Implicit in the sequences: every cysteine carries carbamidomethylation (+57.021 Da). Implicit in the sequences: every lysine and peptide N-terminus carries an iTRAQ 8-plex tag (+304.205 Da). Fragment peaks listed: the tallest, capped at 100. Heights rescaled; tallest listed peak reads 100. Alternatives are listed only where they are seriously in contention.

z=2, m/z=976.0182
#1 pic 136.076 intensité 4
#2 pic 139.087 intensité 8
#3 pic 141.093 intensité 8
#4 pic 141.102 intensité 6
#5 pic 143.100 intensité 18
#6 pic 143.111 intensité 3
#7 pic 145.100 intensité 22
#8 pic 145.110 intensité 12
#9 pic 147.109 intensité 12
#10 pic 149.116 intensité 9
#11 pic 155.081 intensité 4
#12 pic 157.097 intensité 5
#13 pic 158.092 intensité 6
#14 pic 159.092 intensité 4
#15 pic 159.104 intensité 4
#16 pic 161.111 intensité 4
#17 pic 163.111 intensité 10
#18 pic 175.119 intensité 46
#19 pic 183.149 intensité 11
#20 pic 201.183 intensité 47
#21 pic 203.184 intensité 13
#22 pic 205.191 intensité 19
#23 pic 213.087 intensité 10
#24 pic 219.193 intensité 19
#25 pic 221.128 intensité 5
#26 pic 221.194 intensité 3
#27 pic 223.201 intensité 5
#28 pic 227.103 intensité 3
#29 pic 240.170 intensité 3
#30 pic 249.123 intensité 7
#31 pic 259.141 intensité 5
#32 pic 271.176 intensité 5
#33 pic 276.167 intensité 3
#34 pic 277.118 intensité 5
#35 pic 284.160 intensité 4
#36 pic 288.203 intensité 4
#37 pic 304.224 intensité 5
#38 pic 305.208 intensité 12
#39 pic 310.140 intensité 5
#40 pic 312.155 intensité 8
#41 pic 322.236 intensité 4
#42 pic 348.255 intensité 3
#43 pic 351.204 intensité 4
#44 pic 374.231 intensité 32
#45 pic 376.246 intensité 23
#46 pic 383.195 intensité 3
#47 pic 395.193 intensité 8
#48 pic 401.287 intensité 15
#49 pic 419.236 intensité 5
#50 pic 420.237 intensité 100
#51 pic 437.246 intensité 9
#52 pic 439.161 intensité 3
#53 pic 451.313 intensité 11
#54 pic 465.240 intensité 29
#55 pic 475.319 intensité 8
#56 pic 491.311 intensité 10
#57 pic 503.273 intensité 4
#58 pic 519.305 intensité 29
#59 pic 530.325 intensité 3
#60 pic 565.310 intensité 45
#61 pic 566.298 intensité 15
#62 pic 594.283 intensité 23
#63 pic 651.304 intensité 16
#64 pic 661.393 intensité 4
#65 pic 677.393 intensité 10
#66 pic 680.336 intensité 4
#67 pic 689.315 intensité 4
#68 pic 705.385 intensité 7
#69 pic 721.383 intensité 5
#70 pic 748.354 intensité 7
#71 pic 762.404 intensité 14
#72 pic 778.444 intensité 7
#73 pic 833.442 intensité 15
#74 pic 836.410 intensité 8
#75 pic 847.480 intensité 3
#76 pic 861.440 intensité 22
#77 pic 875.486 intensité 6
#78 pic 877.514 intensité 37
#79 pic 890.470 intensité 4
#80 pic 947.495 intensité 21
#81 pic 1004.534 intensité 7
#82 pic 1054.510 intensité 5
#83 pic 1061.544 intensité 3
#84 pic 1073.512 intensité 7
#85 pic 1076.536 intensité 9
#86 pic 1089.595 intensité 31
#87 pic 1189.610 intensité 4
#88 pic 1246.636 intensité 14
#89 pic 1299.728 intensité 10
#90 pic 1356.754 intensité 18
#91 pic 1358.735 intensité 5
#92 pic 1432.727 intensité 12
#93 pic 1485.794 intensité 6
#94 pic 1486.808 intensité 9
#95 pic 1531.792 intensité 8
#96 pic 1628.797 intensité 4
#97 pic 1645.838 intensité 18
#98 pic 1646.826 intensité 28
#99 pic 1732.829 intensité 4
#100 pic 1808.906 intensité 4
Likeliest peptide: DVWGIEGPIDAAFTR
Confidence in the match: low, 50%
Other possibilities: none
Measured neutral mass: 1950.022 Da
What each peak is: 175.119 is y1; 276.167 is y2; 565.310 is y5; 680.336 is y6; 890.470 is y8; 947.495 is y9; 1076.536 is y10; 1189.610 is y11; 1246.636 is y12; 1432.727 is y13; 1531.792 is y14; 420.237 is b1; 519.305 is b2; 705.385 is b3; 762.404 is b4; 875.486 is b5; 1004.534 is b6; 1061.544 is b7; 158.092 is y1-NH3; 259.141 is y2-NH3; 465.240 is y9-H2O++; 491.311 is a2; 677.393 is a3; 159.092 is immonium W

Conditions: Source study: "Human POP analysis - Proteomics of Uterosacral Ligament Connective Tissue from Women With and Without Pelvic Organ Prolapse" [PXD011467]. Derived from Homo sapiens. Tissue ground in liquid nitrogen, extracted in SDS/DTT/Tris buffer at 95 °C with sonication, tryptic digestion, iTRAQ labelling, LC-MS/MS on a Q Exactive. The sample: material: uterosacral ligament connective tissue. The peptides come from proteins digested with trypsin. Tandem mass spectra were obtained on Q Exactive.